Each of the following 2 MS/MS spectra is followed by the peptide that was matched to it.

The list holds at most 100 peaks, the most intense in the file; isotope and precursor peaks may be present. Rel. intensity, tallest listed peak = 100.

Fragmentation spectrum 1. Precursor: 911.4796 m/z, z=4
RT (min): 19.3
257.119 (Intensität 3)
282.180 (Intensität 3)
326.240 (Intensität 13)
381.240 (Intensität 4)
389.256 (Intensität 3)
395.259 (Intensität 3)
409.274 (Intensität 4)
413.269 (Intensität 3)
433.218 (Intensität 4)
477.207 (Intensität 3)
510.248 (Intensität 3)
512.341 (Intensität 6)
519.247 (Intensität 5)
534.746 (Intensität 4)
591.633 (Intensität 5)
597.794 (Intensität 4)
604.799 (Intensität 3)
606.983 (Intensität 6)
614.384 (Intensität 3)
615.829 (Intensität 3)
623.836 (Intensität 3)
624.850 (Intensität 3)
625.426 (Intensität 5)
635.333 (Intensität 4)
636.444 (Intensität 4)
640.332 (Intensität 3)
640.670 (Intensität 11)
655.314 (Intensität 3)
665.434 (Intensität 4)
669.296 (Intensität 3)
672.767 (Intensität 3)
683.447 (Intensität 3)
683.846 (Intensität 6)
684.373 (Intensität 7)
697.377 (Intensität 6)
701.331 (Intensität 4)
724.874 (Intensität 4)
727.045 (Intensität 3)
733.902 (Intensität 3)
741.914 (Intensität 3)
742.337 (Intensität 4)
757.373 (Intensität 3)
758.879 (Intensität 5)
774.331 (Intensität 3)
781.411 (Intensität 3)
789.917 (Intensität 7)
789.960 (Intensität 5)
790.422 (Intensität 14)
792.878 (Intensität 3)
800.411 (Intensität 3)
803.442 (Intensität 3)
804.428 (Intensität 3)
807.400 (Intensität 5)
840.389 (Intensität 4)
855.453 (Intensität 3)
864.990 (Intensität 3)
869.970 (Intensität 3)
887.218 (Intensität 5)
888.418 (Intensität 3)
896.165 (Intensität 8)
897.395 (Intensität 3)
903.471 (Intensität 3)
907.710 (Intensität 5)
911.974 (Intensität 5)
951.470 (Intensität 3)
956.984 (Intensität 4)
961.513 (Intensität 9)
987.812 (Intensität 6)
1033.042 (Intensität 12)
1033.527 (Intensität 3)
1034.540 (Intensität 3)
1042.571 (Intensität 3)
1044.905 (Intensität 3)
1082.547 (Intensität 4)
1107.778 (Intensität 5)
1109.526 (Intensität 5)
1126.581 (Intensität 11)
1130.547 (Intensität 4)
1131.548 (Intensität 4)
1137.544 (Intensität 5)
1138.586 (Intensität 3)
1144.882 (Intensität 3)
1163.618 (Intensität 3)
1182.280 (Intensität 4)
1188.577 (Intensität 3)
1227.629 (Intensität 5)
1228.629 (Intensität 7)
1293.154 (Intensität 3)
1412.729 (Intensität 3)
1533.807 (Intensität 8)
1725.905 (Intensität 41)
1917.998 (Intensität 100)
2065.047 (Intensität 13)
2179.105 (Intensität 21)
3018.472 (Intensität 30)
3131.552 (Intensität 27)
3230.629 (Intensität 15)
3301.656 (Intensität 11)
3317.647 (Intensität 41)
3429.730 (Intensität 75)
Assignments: {"624.850": "y12^2+", "803.442": "y16^2+", "1917.998": "y19", "2065.047": "y20", "1033.042": "y20^2+", "2179.105": "y21", "727.045": "y21^3+", "1227.629": "y24^2+", "987.812": "y29^3+", "3018.472": "y30", "3131.552": "y31", "3230.629": "y32", "3317.647": "y33", "326.240": "b3", "413.269": "b4", "512.341": "b5", "625.426": "b6", "623.836": "b13^2+", "697.377": "b14^2+", "789.917": "b16^2+", "1725.905": "b17", "395.259": "b4-H2O", "781.411": "b16-NH3^2+", "903.471": "b18-NH3^2+"}
Shortlist:
* VLLSVLGNHQGAGFANFPSQQAASAFAKQLSDAVAK [highly likely]
Mods: none | Chemical formula: C163H256N46O49 | Bonds covered: 13 of 35 | Order not shown by the fragments: V1-L3, N8-A12, P18-Q20, Q21-S24, A25-K36

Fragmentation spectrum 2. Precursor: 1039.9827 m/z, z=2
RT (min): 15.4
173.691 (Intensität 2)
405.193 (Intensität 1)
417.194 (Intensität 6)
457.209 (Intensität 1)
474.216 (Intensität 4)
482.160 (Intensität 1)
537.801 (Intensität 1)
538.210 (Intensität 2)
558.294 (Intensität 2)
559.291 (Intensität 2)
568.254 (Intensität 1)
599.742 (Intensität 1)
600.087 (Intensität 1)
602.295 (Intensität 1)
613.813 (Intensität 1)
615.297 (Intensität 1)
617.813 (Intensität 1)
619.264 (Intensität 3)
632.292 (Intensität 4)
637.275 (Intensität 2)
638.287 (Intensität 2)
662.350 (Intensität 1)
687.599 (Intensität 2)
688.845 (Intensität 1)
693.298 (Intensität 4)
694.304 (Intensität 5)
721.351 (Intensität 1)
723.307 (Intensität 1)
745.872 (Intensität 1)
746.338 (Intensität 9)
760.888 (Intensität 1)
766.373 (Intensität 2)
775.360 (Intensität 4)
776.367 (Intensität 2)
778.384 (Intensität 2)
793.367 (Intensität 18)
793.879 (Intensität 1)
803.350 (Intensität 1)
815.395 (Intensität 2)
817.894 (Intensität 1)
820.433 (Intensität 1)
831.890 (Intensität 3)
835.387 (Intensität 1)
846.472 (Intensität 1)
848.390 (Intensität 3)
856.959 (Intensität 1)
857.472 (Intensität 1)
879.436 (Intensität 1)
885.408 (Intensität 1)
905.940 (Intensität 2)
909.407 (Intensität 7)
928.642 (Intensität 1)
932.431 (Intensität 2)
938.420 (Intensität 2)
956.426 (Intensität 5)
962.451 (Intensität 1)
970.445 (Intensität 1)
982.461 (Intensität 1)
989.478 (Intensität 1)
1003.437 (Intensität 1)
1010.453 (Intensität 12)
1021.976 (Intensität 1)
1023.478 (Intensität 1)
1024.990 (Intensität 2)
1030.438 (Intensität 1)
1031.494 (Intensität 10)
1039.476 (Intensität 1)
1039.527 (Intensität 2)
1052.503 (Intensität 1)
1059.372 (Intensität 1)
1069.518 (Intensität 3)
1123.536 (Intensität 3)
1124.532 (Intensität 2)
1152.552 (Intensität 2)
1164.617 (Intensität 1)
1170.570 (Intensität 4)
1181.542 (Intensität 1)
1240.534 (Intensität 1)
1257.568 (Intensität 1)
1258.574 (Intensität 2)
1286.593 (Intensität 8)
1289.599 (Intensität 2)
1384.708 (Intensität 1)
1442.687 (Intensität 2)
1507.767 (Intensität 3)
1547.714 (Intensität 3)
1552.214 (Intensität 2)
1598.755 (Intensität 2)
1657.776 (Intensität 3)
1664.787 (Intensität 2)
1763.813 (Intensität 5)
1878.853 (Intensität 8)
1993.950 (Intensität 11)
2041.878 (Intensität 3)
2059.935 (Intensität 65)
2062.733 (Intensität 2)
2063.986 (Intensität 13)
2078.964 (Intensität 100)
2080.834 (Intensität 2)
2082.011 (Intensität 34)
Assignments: {"637.275": "y5", "694.304": "y6", "793.367": "y7", "956.426": "y8", "1069.518": "y9", "1170.570": "y10", "982.461": "y17^2+", "909.407": "b8", "1010.453": "b9", "1123.536": "b10", "1286.593": "b11", "1442.687": "b13", "1052.503": "y9-NH3", "1152.552": "y10-H2O", "2078.964": "precursor", "1124.532": "b10 13C"}
Shortlist:
* DPKPDQNNTIYVGNNMMK [highly likely]
Mods: none | Chemical formula: C87H139N25O30S2 | Bonds covered: 7 of 17 | Order not shown by the fragments: P2-N8, N14-K18

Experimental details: Digestion of the proteins employed trypsin. Instrument: timsTOF Pro; fragmentation: CID.